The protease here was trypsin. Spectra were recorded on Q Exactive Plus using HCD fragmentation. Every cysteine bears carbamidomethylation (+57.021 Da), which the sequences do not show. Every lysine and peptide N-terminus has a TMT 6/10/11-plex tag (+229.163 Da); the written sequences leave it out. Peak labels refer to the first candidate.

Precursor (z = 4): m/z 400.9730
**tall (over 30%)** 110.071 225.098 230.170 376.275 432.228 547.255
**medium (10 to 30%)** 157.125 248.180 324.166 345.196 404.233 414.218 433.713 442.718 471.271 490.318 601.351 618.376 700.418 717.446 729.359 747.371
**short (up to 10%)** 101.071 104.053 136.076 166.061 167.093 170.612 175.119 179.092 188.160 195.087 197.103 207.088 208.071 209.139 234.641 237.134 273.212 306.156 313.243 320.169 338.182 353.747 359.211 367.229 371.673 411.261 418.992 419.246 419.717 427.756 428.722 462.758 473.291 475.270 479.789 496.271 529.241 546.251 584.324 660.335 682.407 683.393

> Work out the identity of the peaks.
Q immonium at 101.071 | H immonium at 110.071 | int. SH-CO at 197.103 | int. SH-H2O at 207.088 | int. HV-CO at 209.139 | int. SH at 225.098 | tag ion at 230.170 | int. HV at 237.134 | int. SHV-H2O at 306.156 | int. LSH-H2O at 320.169 | int. SHV at 324.166 | int. LSH at 338.182 | b1 at 345.196 | y1 at 376.275 | a2 at 404.233 | b2-H2O at 414.218 | y5-NH3^2+ at 419.246 | y5^2+ at 427.756 | b2 at 432.228 | b6-H2O^2+ at 433.713 | b6^2+ at 442.718 | y6-NH3^2+ at 462.758 | y6^2+ at 471.271 | y2-NH3 at 473.291 | y2 at 490.318 | b3-H2O at 529.241 | b3 at 547.255 | y3-NH3 at 601.351 | y3 at 618.376 | b4 at 660.335 | y4-NH3 at 700.418 | y4 at 717.446 | b5-H2O at 729.359 | b5 at 747.371

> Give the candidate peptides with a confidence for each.
DSDLSHVQNK
ID confidence: almost certain, 99%

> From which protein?
Synaptotagmin binding cytoplasmic RNA interacting protein (SYNCRIP, A0A3Q2UAF8), residues 82 to 91 (other genes whose proteins hold it: 1).